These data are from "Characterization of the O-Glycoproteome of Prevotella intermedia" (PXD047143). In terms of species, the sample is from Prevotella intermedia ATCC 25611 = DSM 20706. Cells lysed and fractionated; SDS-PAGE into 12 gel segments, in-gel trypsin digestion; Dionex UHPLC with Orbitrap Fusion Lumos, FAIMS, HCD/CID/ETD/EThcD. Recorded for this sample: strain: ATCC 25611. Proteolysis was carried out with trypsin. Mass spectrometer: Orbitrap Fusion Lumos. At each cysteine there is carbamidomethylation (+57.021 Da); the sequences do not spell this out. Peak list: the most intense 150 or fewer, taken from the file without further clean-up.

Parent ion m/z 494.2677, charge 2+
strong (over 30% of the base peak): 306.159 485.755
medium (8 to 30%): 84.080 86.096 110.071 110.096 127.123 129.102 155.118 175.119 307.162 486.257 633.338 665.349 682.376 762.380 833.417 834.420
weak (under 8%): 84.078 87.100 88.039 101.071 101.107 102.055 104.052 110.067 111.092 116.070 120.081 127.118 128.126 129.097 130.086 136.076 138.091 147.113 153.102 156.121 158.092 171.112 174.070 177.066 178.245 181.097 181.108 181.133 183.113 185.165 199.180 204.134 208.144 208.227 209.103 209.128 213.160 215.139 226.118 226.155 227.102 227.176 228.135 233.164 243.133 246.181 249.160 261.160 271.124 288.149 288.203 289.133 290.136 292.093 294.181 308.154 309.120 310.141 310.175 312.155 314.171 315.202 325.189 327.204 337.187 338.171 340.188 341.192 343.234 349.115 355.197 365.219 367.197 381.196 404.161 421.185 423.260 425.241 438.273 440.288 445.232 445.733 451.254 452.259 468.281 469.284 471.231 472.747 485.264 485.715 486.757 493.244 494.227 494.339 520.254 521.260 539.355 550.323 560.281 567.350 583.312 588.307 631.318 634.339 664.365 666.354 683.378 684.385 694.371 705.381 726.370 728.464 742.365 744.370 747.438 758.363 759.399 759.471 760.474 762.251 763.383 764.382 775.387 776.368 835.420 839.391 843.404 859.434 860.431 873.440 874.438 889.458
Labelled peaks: y1 = 175.119, y2 = 306.159, y3 = 421.185, y4 = 520.254, y5 = 633.338, y6 = 762.380, y7 = 833.417, b1 = 155.118, b2 = 226.155, b3 = 355.197, b4 = 468.281, b5 = 567.350, b6 = 682.376, y1-17 = 158.092, y2-18 = 288.149, y2-17 = 289.133, y3-17 = 404.161, y6-18 = 744.370, b2-18 = 208.144, b2-17 = 209.128, b3-18 = 337.187, b3-17 = 338.171, b4-17 = 451.254, b5-17 = 550.323, b6-18 = 664.365, b6-17 = 665.349, a1 = 127.123, a3 = 327.204, a4 = 440.288, a5 = 539.355, precursor-18^2 = 485.264, precursor-17^2 = 485.755, int. LV-28 = 185.165, int. LV = 213.160, int. EL-28 = 215.139, int. EL = 243.133, int. AEL = 314.171, immonium K-17 = 84.080, immonium L/I = 86.096, immonium D = 88.039, immonium K = 101.107, immonium E = 102.055, immonium M = 104.052, immonium L/I isotope = 87.100, a1 isotope = 128.126, b1 isotope = 156.121, y2-17 isotope = 290.136, y2 isotope = 307.162, b4-17 isotope = 452.259, b4 isotope = 469.284, precursor-17^2 isotope = 486.257, precursor-17^2 2nd isotope = 486.757, y4 isotope = 521.260, y5 isotope = 634.339, b6-17 isotope = 666.354, b6 isotope = 683.378, b6 2nd isotope = 684.385, y6 isotope = 763.383, y6 2nd isotope = 764.382, y7 isotope = 834.420, y7 2nd isotope = 835.420
Assignment: [Delta:H(2)C(2)]-KAELVDMR
Chance of being right: 90%
Calculated monoisotopic mass: 986.5219 Da
Error: -1.1 ppm
Intensity explained: 70%
Cleavages seen: 7 of 7
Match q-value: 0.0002